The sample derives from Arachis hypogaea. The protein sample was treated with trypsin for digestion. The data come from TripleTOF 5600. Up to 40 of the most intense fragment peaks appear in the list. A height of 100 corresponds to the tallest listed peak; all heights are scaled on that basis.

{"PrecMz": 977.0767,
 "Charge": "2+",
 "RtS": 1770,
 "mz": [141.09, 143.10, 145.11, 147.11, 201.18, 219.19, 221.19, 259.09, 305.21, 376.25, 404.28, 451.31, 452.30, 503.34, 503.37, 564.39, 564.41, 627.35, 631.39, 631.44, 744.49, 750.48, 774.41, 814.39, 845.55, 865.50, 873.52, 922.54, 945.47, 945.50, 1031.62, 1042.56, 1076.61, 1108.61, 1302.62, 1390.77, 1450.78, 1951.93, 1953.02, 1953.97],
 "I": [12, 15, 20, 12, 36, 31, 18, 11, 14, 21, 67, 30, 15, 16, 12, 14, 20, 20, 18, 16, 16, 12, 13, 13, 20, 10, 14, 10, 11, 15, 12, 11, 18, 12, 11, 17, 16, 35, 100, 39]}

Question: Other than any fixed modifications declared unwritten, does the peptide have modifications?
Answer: Yes, specifically an iTRAQ 8-plex tag on the N-terminus and an iTRAQ 8-plex tag on K13.

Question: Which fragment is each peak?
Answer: 451.31 -> y1+; 564.41 -> y2+; 750.48 -> y4+; 922.54 -> y6+; 1108.61 -> y8+; 1450.78 -> y11+; 404.28 -> b1+; 744.49 -> b4+; 845.55 -> b5+; 1031.62 -> b7+

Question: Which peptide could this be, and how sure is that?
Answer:
#1 [iTRAQ8plex]-VVQLTGETAADLK[iTRAQ8plex] - 0.99